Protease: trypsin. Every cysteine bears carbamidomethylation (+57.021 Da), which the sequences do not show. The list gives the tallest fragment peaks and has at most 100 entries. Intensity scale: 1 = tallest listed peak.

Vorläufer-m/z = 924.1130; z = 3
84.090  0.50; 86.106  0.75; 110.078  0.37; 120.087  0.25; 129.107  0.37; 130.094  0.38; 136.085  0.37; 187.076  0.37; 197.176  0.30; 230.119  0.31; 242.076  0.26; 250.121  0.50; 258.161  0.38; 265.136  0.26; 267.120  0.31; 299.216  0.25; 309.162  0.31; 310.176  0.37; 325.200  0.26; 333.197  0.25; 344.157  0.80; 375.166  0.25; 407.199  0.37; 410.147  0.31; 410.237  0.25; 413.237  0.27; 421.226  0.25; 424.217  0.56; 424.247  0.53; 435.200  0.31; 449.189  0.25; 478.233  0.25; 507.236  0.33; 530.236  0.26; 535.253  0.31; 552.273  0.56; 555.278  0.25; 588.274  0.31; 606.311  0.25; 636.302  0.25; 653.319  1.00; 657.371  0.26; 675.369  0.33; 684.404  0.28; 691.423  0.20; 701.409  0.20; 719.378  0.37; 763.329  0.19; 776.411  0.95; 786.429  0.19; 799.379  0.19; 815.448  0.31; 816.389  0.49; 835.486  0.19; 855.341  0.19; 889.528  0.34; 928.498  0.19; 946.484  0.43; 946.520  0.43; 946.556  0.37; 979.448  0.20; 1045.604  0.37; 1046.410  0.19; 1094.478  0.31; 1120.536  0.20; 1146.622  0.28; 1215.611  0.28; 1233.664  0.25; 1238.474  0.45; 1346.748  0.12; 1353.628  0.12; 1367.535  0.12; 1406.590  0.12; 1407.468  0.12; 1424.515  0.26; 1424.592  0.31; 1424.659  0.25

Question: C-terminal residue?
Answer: Lysine, i.e. K.

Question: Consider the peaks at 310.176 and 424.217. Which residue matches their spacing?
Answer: The spacing comes out at 114.041. That corresponds to asparagine (N), residue mass 114.043.

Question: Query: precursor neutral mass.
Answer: 2769.317 Da, obtained as 3 × (m/z − 1.00728).

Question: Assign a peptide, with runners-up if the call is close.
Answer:
* KFTQTIGIGVTSIGEGSDYYTQNYK [99%]

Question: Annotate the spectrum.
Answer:
310.176  y2
424.217  y3
552.273  y4
653.319  y5
816.389  y6
979.448  y7
1094.478  y8
1238.474  y10
1367.535  y11
1424.592  y12
606.311  b5
719.378  b6
776.411  b7
889.528  b8
946.520  b9
1045.604  b10
1146.622  b11
1233.664  b12
1346.748  b13
407.199  y3-NH3
535.253  y4-NH3
636.302  y5-NH3
799.379  y6-NH3
1406.590  y12-H2O
258.161  b2-H2O
701.409  b6-H2O
928.498  b9-H2O
786.429  b16-H2O++
344.157  int(TQN)